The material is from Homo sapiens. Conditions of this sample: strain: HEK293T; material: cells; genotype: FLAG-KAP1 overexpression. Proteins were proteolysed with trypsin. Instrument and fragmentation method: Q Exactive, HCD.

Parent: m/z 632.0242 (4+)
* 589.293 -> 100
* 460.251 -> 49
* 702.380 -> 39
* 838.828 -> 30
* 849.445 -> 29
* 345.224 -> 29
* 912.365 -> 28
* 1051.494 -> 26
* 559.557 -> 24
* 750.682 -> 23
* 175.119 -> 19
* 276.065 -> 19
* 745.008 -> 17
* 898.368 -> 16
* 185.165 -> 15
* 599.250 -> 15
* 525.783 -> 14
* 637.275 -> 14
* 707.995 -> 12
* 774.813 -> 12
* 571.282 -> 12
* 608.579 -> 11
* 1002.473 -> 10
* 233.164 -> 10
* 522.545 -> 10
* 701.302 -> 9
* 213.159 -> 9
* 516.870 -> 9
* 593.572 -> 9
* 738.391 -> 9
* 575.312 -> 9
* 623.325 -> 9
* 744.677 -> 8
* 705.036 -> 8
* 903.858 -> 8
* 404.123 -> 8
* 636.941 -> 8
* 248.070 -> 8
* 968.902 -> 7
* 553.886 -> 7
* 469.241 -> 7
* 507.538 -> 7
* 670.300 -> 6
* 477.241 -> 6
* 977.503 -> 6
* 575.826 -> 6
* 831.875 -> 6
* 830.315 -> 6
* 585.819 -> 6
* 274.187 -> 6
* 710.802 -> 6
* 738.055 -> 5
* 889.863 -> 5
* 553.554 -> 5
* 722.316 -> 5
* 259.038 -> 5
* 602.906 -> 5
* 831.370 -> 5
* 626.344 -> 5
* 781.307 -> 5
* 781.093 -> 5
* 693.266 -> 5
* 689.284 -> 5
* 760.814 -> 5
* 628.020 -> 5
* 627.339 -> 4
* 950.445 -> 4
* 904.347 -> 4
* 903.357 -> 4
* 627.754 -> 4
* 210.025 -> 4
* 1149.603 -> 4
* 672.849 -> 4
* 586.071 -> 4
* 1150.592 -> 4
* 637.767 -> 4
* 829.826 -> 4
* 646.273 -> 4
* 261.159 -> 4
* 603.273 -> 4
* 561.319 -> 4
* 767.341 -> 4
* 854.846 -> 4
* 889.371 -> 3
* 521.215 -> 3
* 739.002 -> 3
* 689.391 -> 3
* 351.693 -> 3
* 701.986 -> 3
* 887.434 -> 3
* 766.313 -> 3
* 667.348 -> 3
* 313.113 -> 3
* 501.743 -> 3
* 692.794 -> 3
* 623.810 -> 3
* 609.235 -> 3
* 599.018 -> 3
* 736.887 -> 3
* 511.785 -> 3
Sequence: DC[+57.0215]QLNAHKDHQYQFLEDAVR with a calcium ion in place of two protons (+37.947 Da) (unlocalised)
Reliability: fairly confident
Competing matches: none in contention
Protein match: Transcription intermediary factor 1-beta (TRIM28, Q13263)
Position in protein: 231-250
Organism: Homo sapiens
Precursor neutral mass: 2524.068 Da
Fragment ions: y1+ 175.119, internal FL-CO 233.164, a2+ 248.070, internal FL 261.159, y2+ 274.187, b2+ 276.065, y3+ 345.224, y6++ 351.693, b3+ 404.123, y4+ 460.251, b12+++ 516.870, b13+++ 559.557, y5-H2O+ 571.282, y5+ 589.293, y19++++ 603.273, b14+++ 608.579, b15+++ 646.273, y16+++ 670.300, b16+++ 689.284, b11++ 693.266, y6+ 702.380, y17+++ 707.995, y18+++ 750.682, b13-H2O++ 829.826, b13-NH3++ 830.315, b13++ 838.828, y7+ 849.445, b14-H2O++ 903.357, b14-NH3++ 903.858, b14++ 912.365, b15++ 968.902, y8+ 977.503